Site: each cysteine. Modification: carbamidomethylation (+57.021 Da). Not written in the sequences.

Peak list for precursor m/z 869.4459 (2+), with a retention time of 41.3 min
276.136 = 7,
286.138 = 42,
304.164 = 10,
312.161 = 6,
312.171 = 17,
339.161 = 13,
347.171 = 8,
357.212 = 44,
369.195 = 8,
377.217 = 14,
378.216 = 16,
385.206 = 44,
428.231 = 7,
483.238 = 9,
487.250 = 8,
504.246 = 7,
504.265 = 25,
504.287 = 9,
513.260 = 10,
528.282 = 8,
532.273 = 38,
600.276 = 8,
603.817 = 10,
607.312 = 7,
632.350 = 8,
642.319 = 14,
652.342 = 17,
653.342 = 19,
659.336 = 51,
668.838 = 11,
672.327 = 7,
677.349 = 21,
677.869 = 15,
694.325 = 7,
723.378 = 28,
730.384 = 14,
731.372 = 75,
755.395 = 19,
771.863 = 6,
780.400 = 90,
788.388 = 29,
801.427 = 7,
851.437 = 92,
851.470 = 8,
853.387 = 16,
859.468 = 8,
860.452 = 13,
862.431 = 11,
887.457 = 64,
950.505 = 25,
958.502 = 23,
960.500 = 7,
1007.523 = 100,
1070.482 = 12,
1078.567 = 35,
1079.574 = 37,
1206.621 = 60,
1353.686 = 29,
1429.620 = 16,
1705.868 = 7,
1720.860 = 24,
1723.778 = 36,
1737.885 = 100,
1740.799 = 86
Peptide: DIGVFQAGVAGAFQTTR (50%) / DLGVFQAGVAGAFQTTR (50%)
Mass alone cannot separate the I and L versions.
Precursor neutral mass: 1736.877 Da
Fragment ions, taking the likeliest candidate: [(276.14, "int(FQ)"), (286.14, "b3"), (304.16, "int(GVF)"), (347.17, "int(FQA)"), (357.21, "a4"), (377.22, "y3"), (385.21, "b4"), (504.27, "y10 2+"), (532.27, "b5"), (603.82, "y12 2+"), (642.32, "b6-H2O"), (652.34, "y5"), (668.84, "y13-NH3 2+"), (677.35, "y13 2+"), (723.38, "y6"), (731.37, "b7"), (755.40, "y15 2+"), (780.40, "y7"), (788.39, "b8"), (851.44, "y8"), (859.47, "a9"), (860.45, "prec-H2O 2+"), (887.46, "b9"), (950.51, "y9"), (958.50, "b10"), (1007.52, "y10"), (1078.57, "y11"), (1079.57, "y11 M+1"), (1206.62, "y12"), (1353.69, "y13"), (1737.89, "prec")]

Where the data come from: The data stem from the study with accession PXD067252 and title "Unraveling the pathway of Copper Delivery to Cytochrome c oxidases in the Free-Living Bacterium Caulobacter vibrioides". Species sampled: Caulobacter vibrioides NA1000. Experimental condition: strain: NA1000; material: whole cells. Proteolytic enzyme: trypsin. These spectra were measured on timsTOF Pro.